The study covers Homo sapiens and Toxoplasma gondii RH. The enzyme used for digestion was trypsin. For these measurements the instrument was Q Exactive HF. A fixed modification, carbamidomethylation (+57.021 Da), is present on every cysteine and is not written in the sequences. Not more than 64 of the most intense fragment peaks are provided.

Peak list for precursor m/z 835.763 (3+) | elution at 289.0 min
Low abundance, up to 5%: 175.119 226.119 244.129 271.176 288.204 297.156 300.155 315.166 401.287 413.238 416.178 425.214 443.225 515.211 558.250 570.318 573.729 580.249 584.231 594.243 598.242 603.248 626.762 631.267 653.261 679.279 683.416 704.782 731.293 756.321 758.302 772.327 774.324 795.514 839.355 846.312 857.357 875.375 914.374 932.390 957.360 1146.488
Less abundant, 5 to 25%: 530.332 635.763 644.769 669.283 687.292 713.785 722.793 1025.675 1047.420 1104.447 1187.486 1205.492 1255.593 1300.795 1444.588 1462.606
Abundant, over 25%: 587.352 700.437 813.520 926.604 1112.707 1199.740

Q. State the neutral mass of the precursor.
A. M = (m/z − 1.00728) × 3 = 2504.267 Da.

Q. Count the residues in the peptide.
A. 25 amino acid residues.

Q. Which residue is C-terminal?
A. Arginine, written R.

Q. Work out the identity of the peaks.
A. 175.119 (y1) | 226.119 (b3-H2O) | 244.129 (b3) | 271.176 (y2-NH3) | 288.204 (y2) | 297.156 (b4-H2O) | 300.155 (internal-IGE) | 315.166 (b4) | 401.287 (y3) | 413.238 (internal-LIGE) | 416.178 (internal-TAQD) | 425.214 (b5-H2O) | 443.225 (b5) | 530.332 (y4) | 558.250 (b6) | 587.352 (y5) | 669.283 (b7-H2O) | 683.416 (y6-NH3) | 687.292 (b7) | 700.437 (y6) | 756.321 (b8-H2O) | 774.324 (b8) | 795.514 (y7-H2O) | 813.520 (y7) | 857.357 (b9-H2O) | 875.375 (b9) | 926.604 (y8) | 932.390 (b10) | 1025.675 (y9) | 1047.420 (b11) | 1104.447 (b12) | 1112.707 (y10) | 1187.486 (b13-H2O) | 1199.740 (y11) | 1205.492 (b13) | 1300.795 (y12) | 1462.606 (b16-H2O)

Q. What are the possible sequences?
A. AATAQDESTGDGTTSSVLLIGELLR (confidence 0.99)